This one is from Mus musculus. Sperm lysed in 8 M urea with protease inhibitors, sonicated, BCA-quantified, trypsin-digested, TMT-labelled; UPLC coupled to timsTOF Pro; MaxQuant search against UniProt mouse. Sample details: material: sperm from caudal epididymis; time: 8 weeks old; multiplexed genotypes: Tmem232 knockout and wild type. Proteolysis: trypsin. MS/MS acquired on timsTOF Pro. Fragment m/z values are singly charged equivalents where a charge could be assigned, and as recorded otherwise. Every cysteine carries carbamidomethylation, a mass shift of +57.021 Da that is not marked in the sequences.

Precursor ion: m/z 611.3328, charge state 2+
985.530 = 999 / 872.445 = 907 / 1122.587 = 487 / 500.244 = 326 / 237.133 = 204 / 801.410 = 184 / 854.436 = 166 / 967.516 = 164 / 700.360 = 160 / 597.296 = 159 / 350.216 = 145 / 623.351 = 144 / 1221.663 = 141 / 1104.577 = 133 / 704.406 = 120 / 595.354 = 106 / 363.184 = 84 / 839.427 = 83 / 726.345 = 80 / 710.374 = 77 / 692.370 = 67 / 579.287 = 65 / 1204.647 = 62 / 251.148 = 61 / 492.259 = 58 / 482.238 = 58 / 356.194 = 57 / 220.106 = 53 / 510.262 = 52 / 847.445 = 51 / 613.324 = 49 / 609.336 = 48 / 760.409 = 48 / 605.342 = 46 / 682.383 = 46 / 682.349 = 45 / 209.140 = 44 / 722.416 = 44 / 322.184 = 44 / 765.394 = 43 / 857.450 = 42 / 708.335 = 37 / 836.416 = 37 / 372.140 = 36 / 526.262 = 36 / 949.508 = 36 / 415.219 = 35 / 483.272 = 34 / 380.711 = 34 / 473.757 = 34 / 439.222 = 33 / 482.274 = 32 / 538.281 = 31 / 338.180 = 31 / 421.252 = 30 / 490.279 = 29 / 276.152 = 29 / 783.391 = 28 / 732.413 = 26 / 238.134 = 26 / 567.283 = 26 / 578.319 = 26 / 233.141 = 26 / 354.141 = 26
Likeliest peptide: VHIATSLHSEK
Probability: 99%
Modifications: none
Intensity explained: 70%
Taxon: Mus musculus
Observed mass: 1220.651 Da
Stretches of unproven order: none
Marked peaks: 209.14: a2, 237.13: b2, 251.15: internal-HI, 276.15: y2, 322.18: internal-HIA, 338.18: internal-SLH, 350.22: b3, 354.14: internal-HSE, 363.18: y3, 421.25: b4, 473.76: b9++, 482.24: y4-H2O, 500.24: y4, 538.28: b10++, 609.34: b6, 613.32: y5, 682.35: y6-H2O, 700.36: y6, 704.41: b7-H2O, 722.42: b7, 783.39: y7-H2O, 801.41: y7, 854.44: y8-H2O, 872.45: y8, 967.52: y9-H2O, 985.53: y9, 1104.58: y10-H2O, 1122.59: y10